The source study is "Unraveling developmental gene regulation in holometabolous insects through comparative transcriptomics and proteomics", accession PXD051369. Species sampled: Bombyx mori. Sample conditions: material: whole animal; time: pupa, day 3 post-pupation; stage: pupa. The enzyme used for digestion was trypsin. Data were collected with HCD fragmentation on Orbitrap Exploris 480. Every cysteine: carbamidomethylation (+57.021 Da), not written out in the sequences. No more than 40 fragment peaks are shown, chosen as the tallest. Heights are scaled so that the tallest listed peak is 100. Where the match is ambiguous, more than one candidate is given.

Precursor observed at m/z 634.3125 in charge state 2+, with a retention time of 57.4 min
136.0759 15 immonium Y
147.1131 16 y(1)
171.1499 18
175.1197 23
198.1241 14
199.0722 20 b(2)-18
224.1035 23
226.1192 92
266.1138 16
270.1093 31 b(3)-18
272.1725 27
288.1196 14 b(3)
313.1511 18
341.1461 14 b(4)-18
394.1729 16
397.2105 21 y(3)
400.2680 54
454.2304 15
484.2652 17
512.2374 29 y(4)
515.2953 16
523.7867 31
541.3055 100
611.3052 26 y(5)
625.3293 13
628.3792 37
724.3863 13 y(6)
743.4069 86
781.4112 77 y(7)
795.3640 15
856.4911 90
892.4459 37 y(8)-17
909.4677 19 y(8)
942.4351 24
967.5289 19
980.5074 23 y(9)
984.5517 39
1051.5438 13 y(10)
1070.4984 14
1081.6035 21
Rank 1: ESAAQGLVDSYK [secure]
Molecular formula: C54H86N14O21; Monoisotopic mass: 1266.6092 Da; Explained intensity: 30%; Bond coverage: 9 of 11; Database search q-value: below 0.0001; Species: Bombyx mori; Observed mass: 1266.610 Da; Stretches of unproven order: E1-S2, S10-Y11